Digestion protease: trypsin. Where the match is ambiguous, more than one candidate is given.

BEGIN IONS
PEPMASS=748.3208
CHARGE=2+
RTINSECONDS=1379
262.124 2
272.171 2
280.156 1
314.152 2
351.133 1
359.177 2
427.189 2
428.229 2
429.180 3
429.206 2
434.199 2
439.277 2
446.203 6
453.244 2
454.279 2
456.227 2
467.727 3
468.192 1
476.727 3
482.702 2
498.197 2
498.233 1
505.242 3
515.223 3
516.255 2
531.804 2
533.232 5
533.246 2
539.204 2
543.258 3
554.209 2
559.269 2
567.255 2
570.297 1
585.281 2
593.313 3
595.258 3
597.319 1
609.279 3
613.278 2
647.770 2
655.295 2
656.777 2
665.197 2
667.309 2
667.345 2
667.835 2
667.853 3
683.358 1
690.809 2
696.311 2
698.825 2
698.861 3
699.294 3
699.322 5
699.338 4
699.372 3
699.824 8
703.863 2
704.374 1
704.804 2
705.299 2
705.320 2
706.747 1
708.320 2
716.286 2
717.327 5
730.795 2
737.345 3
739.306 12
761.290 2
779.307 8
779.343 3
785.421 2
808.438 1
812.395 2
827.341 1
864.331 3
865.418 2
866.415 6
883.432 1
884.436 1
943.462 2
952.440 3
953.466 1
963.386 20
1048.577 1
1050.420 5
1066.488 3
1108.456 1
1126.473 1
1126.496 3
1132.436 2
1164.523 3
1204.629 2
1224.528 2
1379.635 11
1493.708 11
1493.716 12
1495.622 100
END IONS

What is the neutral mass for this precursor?
The m/z less the proton mass (1.00728), all multiplied by 2, is 1494.627 Da.

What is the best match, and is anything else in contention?
SPFNSPSPQDS(ph)PR, probability 0.98

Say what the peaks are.
y2 = 272.171 | b3-H2O = 314.152 | b4-NH3 = 429.180 | b4 = 446.203 | y4-H3PO4 = 456.227 | y9-H3PO4^2 = 476.727 | a5 = 505.242 | b5-H2O = 515.223 | b5 = 533.232 | int(PFNSP) = 543.258 | p-H3PO4^2 = 699.322 | p-H3PO4^2 isotope = 699.824 | y12^2 = 704.804 | y12^2 isotope = 705.299 | b7 = 717.327 | p-H2O^2 = 739.306 | y6-H2O = 761.290 | y6 = 779.307 | y8-H3PO4 = 865.418 | y9-H3PO4 = 952.440 | y8 = 963.386 | y9 = 1050.420 | y10-H3PO4 = 1066.488 | b11-H3PO4 = 1126.473 | p = 1495.622

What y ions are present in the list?
y2, y6, y8, y9 and y12.